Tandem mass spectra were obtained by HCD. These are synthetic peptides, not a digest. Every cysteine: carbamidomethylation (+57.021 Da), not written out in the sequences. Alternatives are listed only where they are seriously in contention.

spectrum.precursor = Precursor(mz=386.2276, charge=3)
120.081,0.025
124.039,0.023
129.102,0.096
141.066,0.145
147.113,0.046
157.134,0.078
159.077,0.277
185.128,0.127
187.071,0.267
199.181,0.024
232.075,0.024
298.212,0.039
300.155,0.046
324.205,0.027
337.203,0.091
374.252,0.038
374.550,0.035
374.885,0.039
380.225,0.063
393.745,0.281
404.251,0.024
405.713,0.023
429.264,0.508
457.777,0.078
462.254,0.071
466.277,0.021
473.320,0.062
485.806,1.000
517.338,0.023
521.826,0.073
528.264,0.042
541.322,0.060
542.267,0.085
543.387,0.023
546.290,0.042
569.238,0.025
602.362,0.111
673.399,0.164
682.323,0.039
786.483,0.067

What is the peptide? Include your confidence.
GELALAEVARK - firm

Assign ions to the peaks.
129.10 [y(1)-18], 147.11 [y(1)], 157.13 [internal LA-28], 159.08 [a(2)], 185.13 [internal LA], 187.07 [b(2)], 298.21 [internal LAL], 300.16 [b(3)], 324.21 [y(9)^3+], 337.20 [y(6)^2+], 374.25 [y(3)], 380.23 [p-18^3+], 393.75 [y(7)^2+], 429.26 [y(8)^2+], 473.32 [y(4)], 485.81 [y(9)^2+], 541.32 [y(10)-18^2+], 602.36 [y(5)], 673.40 [y(6)], 786.48 [y(7)]